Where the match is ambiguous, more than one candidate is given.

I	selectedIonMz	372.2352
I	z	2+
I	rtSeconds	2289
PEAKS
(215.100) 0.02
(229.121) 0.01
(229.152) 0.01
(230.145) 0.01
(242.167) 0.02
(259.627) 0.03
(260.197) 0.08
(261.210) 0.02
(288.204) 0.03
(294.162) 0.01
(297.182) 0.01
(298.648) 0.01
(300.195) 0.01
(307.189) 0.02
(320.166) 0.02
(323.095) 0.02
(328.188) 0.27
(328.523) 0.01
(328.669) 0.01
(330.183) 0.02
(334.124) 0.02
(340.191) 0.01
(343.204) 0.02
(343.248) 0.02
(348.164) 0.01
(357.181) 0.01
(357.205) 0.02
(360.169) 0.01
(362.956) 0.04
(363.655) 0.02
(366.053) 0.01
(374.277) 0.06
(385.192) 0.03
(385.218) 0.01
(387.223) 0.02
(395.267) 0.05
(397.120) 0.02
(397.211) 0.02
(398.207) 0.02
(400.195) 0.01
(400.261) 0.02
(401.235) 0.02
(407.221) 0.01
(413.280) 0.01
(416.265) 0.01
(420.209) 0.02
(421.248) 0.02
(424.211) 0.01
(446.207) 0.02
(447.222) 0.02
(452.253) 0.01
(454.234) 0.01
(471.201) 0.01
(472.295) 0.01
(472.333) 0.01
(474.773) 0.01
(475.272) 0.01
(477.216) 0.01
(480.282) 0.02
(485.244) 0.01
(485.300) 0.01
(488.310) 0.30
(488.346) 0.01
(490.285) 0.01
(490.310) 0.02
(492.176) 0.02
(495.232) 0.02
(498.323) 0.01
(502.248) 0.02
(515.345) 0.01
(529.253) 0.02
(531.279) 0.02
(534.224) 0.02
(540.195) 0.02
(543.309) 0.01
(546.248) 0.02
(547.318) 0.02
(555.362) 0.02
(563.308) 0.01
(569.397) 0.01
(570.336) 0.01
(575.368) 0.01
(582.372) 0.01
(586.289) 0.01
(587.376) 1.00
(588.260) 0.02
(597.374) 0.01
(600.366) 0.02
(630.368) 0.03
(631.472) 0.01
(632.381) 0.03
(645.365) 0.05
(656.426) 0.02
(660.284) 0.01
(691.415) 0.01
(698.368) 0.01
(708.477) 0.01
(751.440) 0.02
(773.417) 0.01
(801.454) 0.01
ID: GVVDLIK
P(correct): 70%
Alternatives: none close
Annotation:
y2	260.197
y4	488.310
y5	587.376
internal VDL	328.188

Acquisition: Sample origin: Phocaeicola dorei CL02T00C15. Experimental condition: strain: CL02T00C15; medium: SAB+ broth. The peptides result from digestion with trypsin. Note that the instrument was timsTOF Pro.